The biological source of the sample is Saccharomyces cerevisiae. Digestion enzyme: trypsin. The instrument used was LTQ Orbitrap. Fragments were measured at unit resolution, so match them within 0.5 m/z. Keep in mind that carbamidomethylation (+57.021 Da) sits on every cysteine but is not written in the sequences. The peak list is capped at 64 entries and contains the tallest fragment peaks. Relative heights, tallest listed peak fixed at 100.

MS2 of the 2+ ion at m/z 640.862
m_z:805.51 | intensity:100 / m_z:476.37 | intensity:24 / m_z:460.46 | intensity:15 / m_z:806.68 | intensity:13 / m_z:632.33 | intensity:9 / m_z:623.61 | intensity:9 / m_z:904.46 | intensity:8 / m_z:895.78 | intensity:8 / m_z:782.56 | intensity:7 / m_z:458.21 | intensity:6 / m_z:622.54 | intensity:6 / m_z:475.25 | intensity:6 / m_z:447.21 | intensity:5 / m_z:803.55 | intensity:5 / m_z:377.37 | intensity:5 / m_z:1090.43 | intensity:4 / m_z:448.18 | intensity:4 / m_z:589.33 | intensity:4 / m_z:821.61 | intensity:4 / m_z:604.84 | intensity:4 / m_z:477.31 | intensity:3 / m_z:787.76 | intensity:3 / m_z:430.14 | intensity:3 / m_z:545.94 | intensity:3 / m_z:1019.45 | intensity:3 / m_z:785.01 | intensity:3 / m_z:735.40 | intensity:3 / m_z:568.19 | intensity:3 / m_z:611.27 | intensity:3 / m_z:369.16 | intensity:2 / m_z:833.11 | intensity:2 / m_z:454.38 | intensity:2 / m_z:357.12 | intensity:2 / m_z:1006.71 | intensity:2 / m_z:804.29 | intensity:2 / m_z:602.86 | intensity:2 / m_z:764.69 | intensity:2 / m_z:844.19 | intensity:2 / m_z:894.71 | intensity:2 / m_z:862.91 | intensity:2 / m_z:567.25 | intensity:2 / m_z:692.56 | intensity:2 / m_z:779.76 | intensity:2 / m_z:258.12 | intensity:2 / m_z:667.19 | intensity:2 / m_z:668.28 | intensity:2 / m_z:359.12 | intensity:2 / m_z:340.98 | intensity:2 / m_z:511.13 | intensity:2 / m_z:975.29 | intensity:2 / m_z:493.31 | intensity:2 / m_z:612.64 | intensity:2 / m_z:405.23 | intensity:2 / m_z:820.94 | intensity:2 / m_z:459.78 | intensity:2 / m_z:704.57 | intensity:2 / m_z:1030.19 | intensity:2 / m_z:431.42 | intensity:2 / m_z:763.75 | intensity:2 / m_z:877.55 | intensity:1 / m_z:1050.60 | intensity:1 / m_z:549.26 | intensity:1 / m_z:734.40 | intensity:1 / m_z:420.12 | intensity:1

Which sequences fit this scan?
EK[+4.0251]DVITLDDPK[+4.0251]
Match confidence: 0.85
Could also be: something unlisted - 0.15

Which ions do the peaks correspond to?
377.37 (b3+), 458.21 (b4-H2O+), 476.37 (b4+), 477.31 (b4+ 13C), 589.33 (b5+), 803.55 (b7+), 805.51 (y7+), 806.68 (y7+ 13C), 904.46 (y8+), 1019.45 (y9+)